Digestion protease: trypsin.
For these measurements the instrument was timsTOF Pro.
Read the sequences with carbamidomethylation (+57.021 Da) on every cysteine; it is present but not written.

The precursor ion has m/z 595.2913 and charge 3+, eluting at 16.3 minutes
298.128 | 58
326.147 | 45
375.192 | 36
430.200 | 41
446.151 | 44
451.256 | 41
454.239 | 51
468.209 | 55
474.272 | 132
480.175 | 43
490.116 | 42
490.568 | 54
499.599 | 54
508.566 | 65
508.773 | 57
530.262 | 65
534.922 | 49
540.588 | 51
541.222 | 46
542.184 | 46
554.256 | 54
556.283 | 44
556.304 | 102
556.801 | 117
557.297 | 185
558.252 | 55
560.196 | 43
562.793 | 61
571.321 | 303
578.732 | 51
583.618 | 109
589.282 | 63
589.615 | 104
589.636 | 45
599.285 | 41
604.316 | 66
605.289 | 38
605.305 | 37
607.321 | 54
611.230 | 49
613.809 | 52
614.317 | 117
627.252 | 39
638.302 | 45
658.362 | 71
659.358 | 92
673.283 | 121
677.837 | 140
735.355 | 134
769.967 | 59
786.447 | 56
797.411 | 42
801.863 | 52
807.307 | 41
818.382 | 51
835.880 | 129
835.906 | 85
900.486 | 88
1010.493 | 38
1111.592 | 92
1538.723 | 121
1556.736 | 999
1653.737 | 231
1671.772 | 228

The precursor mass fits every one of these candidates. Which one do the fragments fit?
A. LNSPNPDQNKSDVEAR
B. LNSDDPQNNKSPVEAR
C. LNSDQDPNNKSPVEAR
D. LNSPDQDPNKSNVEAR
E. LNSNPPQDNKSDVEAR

C
b and y ion matches: 7 for A, 12 for B, 17 for C, 6 for D and 7 for E.

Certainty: 99%
Matched peaks:
y(3): 375.192
y(4): 474.272
y(5): 571.321
y(6): 658.362
y(7): 786.447
y(8): 900.486
y(10): 1111.592
y(10)++: 556.304
y(11)++: 613.809
y(12)++: 677.837
y(13)++: 735.355
y(14): 1556.736
y(15)++: 835.880
b(4): 430.200
b(5): 558.252
b(6): 673.283
b(14): 1538.723
y(11)-NH3++: 605.289
y(15)-NH3: 1653.737
b(5)-NH3: 541.222
a(5): 530.262
p-H2O+++: 589.282
p-NH3+++: 589.615
internal PNN: 326.147
internal SDQD: 446.151
internal PNNK: 454.239
y(10)++ isotope: 556.801